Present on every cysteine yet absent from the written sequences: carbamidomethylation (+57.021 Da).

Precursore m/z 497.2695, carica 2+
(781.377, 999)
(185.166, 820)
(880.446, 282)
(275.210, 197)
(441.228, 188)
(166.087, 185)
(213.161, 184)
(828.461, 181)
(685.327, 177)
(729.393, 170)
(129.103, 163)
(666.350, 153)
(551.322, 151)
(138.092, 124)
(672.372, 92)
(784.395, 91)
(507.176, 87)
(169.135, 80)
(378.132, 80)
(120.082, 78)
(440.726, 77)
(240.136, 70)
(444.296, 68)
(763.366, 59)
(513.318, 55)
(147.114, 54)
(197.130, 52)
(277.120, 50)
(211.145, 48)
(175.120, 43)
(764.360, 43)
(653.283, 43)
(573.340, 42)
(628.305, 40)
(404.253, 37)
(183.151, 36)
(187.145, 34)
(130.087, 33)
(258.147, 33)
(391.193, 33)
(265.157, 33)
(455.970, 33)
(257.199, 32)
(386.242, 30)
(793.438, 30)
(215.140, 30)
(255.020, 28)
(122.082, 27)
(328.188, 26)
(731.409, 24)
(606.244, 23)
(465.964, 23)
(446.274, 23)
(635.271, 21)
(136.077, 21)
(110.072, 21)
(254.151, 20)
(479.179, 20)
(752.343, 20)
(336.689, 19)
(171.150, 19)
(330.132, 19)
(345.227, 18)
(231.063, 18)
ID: LVDDFEKK, probability 99%
Calculated mass: 992.5179 Da; Error: +6.6 ppm; Explained intensity: 63%; Protein: ATP synthase peripheral stalk subunit d, mitochondrial (ATP5PD, O75947); Location: 66-73; Taxon: Homo sapiens
Identified fragments: 147.11 (y(1)) | 275.21 (y(2)) | 404.25 (y(3)) | 551.32 (y(4)) | 666.35 (y(5)) | 781.38 (y(6)) | 391.19 (y(6)(2+)) | 880.45 (y(7)) | 440.73 (y(7)(2+)) | 213.16 (b(2)) | 328.19 (b(3)) | 129.10 (y(1)-H2O) | 130.09 (y(1)-NH3) | 257.20 (y(2)-H2O) | 386.24 (y(3)-H2O) | 763.37 (y(6)-H2O) | 185.17 (a(2)) | 231.06 (int(DD)) | 240.14 (int(EK-H2O)) | 258.15 (int(EK)) | 277.12 (int(FE)) | 330.13 (int(VDD)) | 378.13 (int(DDF)) | 507.18 (int(DDFE)) | 120.08 (imm(F))

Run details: Sample from Homo sapiens. The experiment used HCD for fragmentation.